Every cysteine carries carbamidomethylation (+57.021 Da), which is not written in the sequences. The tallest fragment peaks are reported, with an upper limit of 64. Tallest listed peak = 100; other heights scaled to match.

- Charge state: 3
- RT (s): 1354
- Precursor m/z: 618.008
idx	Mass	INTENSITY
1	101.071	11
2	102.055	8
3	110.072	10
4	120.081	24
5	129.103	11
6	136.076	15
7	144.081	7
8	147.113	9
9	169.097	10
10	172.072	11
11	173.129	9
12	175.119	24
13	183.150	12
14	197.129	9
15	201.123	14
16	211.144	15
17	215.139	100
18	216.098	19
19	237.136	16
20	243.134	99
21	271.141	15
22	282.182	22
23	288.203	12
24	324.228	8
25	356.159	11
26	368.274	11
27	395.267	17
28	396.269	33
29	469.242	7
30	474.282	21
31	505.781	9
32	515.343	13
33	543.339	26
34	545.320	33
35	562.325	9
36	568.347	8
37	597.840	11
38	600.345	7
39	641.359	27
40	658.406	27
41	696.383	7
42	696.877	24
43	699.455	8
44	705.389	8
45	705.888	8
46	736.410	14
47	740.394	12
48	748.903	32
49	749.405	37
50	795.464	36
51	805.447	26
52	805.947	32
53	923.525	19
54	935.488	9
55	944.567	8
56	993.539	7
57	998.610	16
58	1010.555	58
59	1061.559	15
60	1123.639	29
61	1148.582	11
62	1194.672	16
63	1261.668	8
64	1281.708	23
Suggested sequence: LELSQSALSQHLAWLR
Probability correct: 99%
Alternatives: none in contention
PTMs: none | Backbone bonds with an ion: 14 of 15 | Protein: Transcriptional activator HlyU (hlyU, P52695) | Location: 54-69 | Taxon: Vibrio cholerae | Residues whose order the peaks leave open: L1-E2
Annotation: 175.119 -> y1 | 288.203 -> y2 | 474.282 -> y3 | 545.320 -> y4 | 658.406 -> y5 | 795.464 -> y6 | 923.525 -> y7 | 1010.555 -> y8 | 505.781 -> y8^2 | 1123.639 -> y9 | 562.325 -> y9^2 | 1194.672 -> y10 | 597.840 -> y10^2 | 1281.708 -> y11 | 641.359 -> y11^2 | 705.389 -> y12^2 | 748.903 -> y13^2 | 805.447 -> y14^2 | 243.134 -> b2 | 696.383 -> y12-18^2 | 696.877 -> y12-17^2 | 740.394 -> y13-17^2 | 215.139 -> a2 | 173.129 -> internal-LS-28 | 201.123 -> internal-LS | 216.098 -> internal-SQ | 101.071 -> imm(Q) | 102.055 -> imm(E) | 110.072 -> imm(H) | 705.888 -> y12^2 13C | 749.405 -> y13^2 13C | 805.947 -> y14^2 13C

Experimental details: The material is from Vibrio cholerae O1 biovar El Tor str. N16961. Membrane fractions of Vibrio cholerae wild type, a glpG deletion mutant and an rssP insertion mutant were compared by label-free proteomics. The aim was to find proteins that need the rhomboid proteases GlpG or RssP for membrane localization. The sample: strain: N16961; material: membrane fraction; fraction: gel band 10. The peptides result from digestion with trypsin. Spectrometer: Orbitrap Fusion Lumos.